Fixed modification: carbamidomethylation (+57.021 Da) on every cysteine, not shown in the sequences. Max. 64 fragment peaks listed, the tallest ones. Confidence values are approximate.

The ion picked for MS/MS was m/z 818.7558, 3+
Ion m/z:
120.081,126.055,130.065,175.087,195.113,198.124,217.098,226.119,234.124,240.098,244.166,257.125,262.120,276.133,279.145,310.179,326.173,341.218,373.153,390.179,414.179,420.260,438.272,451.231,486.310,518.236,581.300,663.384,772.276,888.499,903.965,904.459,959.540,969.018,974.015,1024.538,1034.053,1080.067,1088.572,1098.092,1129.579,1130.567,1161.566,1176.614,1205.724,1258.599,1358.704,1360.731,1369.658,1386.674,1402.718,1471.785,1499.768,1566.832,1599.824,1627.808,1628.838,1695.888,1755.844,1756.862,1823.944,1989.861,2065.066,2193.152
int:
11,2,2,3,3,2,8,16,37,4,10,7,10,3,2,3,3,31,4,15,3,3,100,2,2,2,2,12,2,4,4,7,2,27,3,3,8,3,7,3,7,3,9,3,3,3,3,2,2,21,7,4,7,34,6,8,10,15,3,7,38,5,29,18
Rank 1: NFQQIQEGPRPAEAPQPQPPPK
Probability: 0.99
Precursor error: +0.2 ppm; Bonds covered: 13 of 21
Fragment assignments:
| m/z | ion |
|---|---|
| 244.166 | y2 |
| 341.218 | y3 |
| 438.272 | y4 |
| 663.384 | y6 |
| 888.499 | y8 |
| 959.540 | y9 |
| 1088.572 | y10 |
| 1566.832 | y15 |
| 1695.888 | y16 |
| 1823.944 | y17 |
| 969.018 | y18²⁺ |
| 2065.066 | y19 |
| 2193.152 | y20 |
| 262.120 | b2 |
| 390.179 | b3 |
| 518.236 | b4 |
| 420.260 | y4-H2O |
| 903.965 | y17-NH3²⁺ |
| 1024.538 | y19-NH3²⁺ |
| 373.153 | b3-NH3 |
| 234.124 | a2 |
| 195.113 | int PP |
| 198.124 | int PQ-CO |
| 226.119 | int PQ |
| 257.125 | int QQ |
| 276.133 | int FQ |
| 451.231 | int PQPQ |
| 120.081 | Imm-F |
| 904.459 | y17-NH3²⁺ isotope |

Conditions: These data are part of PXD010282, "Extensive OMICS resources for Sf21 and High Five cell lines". The study's record names Spodoptera frugiperda and Trichoplusia ni. Recorded for this sample: strain: High Five; material: cells; extract: tryptic peptides, high pH reversed-phase prefractionated; method: MaxQuant Andromeda peak list, HCD FTMS. enzyme=trypsin. Peaks come from MaxQuant's processed lists, in which most multiply charged fragments are given as 1+.